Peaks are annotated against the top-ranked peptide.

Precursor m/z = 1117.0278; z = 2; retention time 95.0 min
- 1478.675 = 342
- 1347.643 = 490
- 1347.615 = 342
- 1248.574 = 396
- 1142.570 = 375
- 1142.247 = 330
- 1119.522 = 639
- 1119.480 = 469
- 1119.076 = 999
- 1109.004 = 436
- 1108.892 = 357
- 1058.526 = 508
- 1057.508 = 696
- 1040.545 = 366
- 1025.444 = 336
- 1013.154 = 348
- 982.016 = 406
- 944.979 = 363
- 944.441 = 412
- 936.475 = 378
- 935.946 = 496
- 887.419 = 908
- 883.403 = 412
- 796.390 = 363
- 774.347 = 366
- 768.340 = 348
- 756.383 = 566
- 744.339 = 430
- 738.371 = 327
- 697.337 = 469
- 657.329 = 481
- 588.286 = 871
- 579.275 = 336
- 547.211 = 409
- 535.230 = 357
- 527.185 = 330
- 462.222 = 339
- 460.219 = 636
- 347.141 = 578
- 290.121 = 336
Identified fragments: 290.121 y2, 347.141 y3, 460.219 y4, 588.286 y5, 657.329 b7, 738.371 b8-H2O, 756.383 b8, 887.419 b9
Assignment: IAGTNAEVMPAQWEFQIGPC(+71.04) (prob. 90%)
Modified residues: propionamide on C20
Chemical formula: C99H149N25O30S2
Calculated mass: 2232.0344 Da
Error: +3.0 ppm
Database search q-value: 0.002
Source protein: Glutamine synthetase (GLUL, P15104)
Location: 190-209
Taxon: Homo sapiens
Precursor neutral mass: 2232.041 Da
Termini: one end was not made by the enzyme

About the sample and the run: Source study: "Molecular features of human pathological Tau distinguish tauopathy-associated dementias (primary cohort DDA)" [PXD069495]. In terms of species, the sample is from Homo sapiens. The peptides result from digestion with trypsin. Source instrument: timsTOF Pro.